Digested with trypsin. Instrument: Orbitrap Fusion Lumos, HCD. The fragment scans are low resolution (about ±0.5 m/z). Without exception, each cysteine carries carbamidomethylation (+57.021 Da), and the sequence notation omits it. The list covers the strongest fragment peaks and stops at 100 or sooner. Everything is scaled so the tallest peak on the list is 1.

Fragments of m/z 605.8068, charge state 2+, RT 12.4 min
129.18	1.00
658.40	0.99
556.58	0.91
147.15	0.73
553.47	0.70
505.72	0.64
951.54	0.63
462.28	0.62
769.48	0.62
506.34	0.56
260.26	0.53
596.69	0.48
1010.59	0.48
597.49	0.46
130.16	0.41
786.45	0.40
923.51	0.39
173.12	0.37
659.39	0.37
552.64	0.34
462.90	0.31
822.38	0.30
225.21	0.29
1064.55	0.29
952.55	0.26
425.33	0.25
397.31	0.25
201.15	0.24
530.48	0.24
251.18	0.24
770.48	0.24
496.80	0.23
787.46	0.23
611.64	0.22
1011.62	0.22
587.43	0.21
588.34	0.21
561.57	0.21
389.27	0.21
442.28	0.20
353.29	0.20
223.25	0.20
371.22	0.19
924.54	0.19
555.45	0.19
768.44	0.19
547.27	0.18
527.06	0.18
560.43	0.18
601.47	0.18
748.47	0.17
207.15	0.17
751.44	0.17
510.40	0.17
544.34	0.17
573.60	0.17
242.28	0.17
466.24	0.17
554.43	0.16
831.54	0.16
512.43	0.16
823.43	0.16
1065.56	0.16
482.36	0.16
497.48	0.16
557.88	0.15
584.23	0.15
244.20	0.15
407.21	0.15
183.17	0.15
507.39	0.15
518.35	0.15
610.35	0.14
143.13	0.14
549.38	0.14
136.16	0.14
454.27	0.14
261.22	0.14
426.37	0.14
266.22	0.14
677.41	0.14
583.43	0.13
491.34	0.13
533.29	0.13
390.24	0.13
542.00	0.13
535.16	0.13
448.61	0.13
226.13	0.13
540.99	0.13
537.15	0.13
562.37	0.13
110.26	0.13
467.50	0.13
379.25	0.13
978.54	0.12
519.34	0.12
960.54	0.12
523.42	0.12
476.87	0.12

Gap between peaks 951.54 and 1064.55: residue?
That is a gap of 113.01, so it matches leucine or isoleucine (L/I) (residue mass 113.08).

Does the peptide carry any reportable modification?
The answer is no.

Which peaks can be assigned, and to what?
y1 +K (147.15); y3 +EL (389.27); y5 +PD (601.47); y6 +G (658.40); y7 +Q (786.45); y8 +H (923.51); y8++ (462.28); y9 +S (1010.59); y9++ (505.72); y10++ +T (556.58); b2 +VT (201.15); b4 +SH (425.33); b6 +QG (610.35); b8 +PD (822.38); b9 +E (951.54); b10 +L (1064.55); y1-H2O (129.18); y2-H2O (242.28); y7-H2O (768.44); b2-H2O (183.17); b4-H2O (407.21); a2 (173.12); a4 (397.31); y2 or a3 (260.26); precursor-H2O++ (596.69); imm H (110.26); y6 iso1 (659.39); y7 iso1 (787.46); b8 iso1 (823.43); y8 iso1 (924.54); b9 iso1 (952.55); y9 iso1 (1011.62); b10 iso1 (1065.56)

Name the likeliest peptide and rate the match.
VTSHQGPDELK
Reliability: 99%

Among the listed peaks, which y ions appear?
y1, y3, y5, y6, y7, y8, y9 and y10.

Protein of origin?
Malate dehydrogenase (A0A913X2K8), residues 82 to 92.

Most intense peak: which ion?
What appears at m/z 129.18 is y1-H2O, namely the last residue (K), charge 1+ after loss of water.

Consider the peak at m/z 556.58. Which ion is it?
m/z 556.58 represents y10++, namely the last 10 residues (TSHQGPDELK), charge 2+.